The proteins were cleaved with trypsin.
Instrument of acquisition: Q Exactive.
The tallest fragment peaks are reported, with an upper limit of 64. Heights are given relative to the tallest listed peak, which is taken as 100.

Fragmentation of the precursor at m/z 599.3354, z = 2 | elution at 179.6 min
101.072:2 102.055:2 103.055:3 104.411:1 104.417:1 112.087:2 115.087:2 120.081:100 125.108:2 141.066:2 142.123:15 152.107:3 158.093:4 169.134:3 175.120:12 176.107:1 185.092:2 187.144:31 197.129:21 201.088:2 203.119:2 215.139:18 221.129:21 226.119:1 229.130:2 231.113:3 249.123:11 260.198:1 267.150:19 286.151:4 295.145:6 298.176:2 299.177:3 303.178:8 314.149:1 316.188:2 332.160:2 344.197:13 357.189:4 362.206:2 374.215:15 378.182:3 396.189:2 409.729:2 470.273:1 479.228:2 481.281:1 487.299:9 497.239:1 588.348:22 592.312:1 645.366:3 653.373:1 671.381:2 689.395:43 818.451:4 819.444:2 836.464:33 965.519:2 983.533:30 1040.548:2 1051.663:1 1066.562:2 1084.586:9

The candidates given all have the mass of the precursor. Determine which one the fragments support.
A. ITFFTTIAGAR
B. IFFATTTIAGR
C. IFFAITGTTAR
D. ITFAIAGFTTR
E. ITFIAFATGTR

A
Series b and y, matched ions: 11 for A, 3 for B, 2 for C, 6 for D and 6 for E.

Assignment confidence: 0.99
Peak assignments: y1 +R = 175.12; y3 +GA = 303.18; y4 +A = 374.22; y5 +I = 487.30; y6 +T = 588.35; y7 +T = 689.40; y8 +F = 836.46; y9 +F = 983.53; y10 +T = 1084.59; b2 +IT = 215.14; b3 +F = 362.21; y1-17 = 158.09; y2-17 = 229.13; y3-17 = 286.15; y4-17 = 357.19; y5-17 = 470.27; y7-18 = 671.38; y8-18 = 818.45; y8-17 = 819.44; y8-18^2+ = 409.73; y9-18 = 965.52; y10-18 = 1066.56; b2-18 = 197.13; b3-18 = 344.20; b5-18 = 592.31; a2 = 187.14; internal TF-28 = 221.13; internal TF-18 = 231.11; internal TF = 249.12; internal FF-28 = 267.15; internal FF = 295.15; internal TTI-18 = 298.18; internal TTI = 316.19; internal TFF-18 = 378.18; internal TFF = 396.19; internal TFFT = 497.24; R-17 immonium = 112.09; F immonium = 120.08